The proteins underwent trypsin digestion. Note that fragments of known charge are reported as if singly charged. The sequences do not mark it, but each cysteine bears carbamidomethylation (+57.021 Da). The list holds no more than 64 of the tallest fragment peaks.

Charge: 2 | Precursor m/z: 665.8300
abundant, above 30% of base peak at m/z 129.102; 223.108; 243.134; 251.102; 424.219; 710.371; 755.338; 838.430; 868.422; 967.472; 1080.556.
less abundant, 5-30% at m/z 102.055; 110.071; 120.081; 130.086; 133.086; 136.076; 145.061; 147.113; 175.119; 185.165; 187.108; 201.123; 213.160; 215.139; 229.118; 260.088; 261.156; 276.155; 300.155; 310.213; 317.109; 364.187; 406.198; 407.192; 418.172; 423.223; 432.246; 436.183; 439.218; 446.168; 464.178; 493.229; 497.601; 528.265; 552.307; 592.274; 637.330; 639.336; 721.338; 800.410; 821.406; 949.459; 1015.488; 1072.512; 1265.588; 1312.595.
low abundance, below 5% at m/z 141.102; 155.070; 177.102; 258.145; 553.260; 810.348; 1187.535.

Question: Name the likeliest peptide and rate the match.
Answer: SYLEQASLYEK [near certain]

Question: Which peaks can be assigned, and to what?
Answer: 223.108 [a2] | 251.102 [b2] | 967.472 [y8] | 1080.556 [y9] | 838.430 [y7] | 710.371 [y6] | 243.134 [int. LE] | 129.102 [y1-H2O] | 136.076 [Imm-Y] | 147.113 [y1] | 639.336 [y5] | 439.218 [y3] | 215.139 [int. LE-CO] | 821.406 [y7-NH3] | 364.187 [b3] | 276.155 [y2] | 949.459 [y8-H2O] | 130.086 [y1-NH3] | 552.307 [y4] | 102.055 [Imm-E] | 201.123 [int. SL] | 493.229 [b4] | 406.198 [int. YLE] | 258.145 [y2-H2O]

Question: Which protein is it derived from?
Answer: Tetratricopeptide repeat protein 38 (LOC104220802, A0A1U7W5X7, Nicotiana sylvestris), residues 79 to 89 (shared; other genes: 2).

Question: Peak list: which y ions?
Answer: y1, y2, y3, y4, y5, y6, y7, y8 and y9.

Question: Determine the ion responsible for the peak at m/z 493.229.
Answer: You are looking at b4 at m/z 493.229, which corresponds to the first 4 residues (SYLE), charge 1+.

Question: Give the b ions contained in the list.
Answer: b2, b3 and b4.